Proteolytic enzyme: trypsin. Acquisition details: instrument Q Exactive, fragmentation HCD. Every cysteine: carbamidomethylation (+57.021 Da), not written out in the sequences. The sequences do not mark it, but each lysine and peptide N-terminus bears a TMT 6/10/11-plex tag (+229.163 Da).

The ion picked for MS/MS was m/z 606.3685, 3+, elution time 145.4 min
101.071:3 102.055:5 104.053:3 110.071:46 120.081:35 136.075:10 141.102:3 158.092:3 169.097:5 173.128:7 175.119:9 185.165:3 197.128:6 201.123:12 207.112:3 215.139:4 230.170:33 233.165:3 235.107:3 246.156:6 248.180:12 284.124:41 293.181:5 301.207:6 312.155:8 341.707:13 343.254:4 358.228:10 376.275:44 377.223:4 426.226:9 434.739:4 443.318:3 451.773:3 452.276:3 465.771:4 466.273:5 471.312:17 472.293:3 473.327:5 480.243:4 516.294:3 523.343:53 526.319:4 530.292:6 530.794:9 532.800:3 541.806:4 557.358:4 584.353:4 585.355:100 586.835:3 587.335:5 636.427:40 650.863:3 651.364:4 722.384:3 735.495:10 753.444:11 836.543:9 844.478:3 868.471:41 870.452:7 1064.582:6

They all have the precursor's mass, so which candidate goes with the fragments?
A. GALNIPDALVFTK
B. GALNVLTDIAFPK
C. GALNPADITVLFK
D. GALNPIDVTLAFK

(C)
The b and y ion matches total 5 for A, 5 for B, 10 for C and 5 for D.

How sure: 0.99
Fragment annotation: 585.355 = b(4), 523.343 = y(2), 376.275 = y(1), 868.471 = b(7), 284.124 = int PAD, 636.427 = y(3), 120.081 = immonium F, 230.170 = cleaved tag, 471.312 = b(3), 201.123 = int TV, 753.444 = b(6), 735.495 = y(4), 358.228 = b(2), 836.543 = y(5), 173.128 = int TV-28, 1064.582 = b(9)-18, 197.128 = int IT-18, 169.097 = int PA, 215.139 = int IT, 557.358 = a(4), 141.102 = int PA-28, 443.318 = a(3)